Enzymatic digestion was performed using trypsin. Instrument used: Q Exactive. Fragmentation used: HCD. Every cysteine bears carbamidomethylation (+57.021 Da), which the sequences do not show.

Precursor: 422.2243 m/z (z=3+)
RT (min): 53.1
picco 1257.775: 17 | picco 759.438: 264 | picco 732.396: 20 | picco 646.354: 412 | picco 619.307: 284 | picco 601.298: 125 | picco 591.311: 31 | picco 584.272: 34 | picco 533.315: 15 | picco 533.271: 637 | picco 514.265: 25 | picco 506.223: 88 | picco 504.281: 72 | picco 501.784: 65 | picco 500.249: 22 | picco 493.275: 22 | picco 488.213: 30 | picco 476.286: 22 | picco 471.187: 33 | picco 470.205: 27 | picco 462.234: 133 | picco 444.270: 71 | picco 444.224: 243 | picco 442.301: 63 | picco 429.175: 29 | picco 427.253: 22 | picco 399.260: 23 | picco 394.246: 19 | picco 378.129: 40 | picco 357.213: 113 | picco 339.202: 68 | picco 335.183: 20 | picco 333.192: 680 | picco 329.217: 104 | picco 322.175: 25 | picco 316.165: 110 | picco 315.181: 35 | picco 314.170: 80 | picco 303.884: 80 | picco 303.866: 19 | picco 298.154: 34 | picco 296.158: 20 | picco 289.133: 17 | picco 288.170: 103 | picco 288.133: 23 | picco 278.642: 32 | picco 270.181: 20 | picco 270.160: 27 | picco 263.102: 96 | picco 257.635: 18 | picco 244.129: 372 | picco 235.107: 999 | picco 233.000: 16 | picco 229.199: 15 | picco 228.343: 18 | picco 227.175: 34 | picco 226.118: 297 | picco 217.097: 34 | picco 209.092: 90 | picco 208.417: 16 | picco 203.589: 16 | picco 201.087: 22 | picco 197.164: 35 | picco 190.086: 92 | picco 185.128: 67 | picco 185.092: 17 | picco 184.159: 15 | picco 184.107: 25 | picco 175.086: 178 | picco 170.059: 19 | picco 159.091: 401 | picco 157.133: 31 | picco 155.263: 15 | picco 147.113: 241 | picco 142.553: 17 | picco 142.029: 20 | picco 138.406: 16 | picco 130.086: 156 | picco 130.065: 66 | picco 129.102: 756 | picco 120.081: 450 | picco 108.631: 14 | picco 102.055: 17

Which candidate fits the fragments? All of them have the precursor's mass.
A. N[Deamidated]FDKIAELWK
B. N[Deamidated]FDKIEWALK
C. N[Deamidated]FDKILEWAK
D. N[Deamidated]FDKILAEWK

The peptide is N[Deamidated]FDKILAEWK (D). Ion types: b and y; matched: 10 for A, 9 for B, 11 for C and 13 for D.

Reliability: almost certain
Peak assignments: imm. E at 102.055 | imm. F at 120.081 | y1-H2O at 129.102 | y1-NH3 at 130.086 | y1 at 147.113 | int LA-CO at 157.133 | imm. W at 159.091 | int LA at 185.128 | int AE at 201.087 | int IL at 227.175 | a2 at 235.107 | int DK at 244.129 | b2 at 263.102 | int LAE-H2O at 296.158 | int LAE at 314.170 | y2-H2O at 315.181 | y2-NH3 at 316.165 | y2 at 333.192 | int DKI at 357.213 | b3 at 378.129 | int ILAE at 427.253 | y3-H2O at 444.224 | y7 2+ at 444.270 | y3 at 462.234 | b4-H2O at 488.213 | y8-NH3 2+ at 493.275 | int LAEW at 500.249 | y8 2+ at 501.784 | int FDKI at 504.281 | b4 at 506.223 | y4 at 533.271 | a5 at 591.311 | b5-H2O at 601.298 | b5 at 619.307 | y5 at 646.354 | b6 at 732.396 | y6 at 759.438